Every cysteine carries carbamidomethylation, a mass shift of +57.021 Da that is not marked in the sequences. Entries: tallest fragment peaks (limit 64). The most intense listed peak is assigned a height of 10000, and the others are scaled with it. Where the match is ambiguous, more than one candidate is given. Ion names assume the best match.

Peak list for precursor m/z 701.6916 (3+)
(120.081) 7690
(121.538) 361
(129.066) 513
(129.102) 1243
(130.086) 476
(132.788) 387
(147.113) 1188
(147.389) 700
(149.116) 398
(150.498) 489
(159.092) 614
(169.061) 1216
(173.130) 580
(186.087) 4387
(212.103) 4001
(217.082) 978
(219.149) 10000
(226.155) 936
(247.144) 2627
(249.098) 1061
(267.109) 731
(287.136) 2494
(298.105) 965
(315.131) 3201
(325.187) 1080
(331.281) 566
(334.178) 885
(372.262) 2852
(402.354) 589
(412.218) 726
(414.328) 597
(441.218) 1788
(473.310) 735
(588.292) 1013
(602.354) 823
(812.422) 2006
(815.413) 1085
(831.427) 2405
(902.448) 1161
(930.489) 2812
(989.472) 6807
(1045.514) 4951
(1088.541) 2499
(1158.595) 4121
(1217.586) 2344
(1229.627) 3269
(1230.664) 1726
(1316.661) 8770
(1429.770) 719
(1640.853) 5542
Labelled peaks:
- 219.149: a2
- 1316.661: y12
- 120.081: immonium F
- 1640.853: y15
- 1045.514: y9
- 1158.595: y10
- 212.103: internal PN
- 1229.627: y11
- 372.262: y3
- 930.489: y8
- 247.144: b2
- 831.427: y7
- 812.422: y15-NH3 2+
- 129.102: y1-H2O
- 147.113: y1
- 325.187: internal PNL
- 217.082: internal SE
- 226.155: internal PK
- 334.178: b3
- 602.354: y5
- 473.310: y4
- 412.218: internal PNLS
- 1429.770: y13
- 130.086: y1-NH3
Best match: FVSEPNLSALDVNDETPKK (99%)
Mods: none; Precursor error: -0.1 ppm; Matched intensity: 65%; Cleavages seen: 14 of 18; From protein: Uncharacterized protein LOC113505866 isoform X1 (LOC113505866, A0A7E5WWH8); Species: Trichoplusia ni

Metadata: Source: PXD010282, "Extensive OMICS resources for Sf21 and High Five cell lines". The study covers Spodoptera frugiperda and Trichoplusia ni. Digestion of the proteins employed trypsin. Processing: isotope clusters collapsed and converted to charge 1; other peaks left as measured.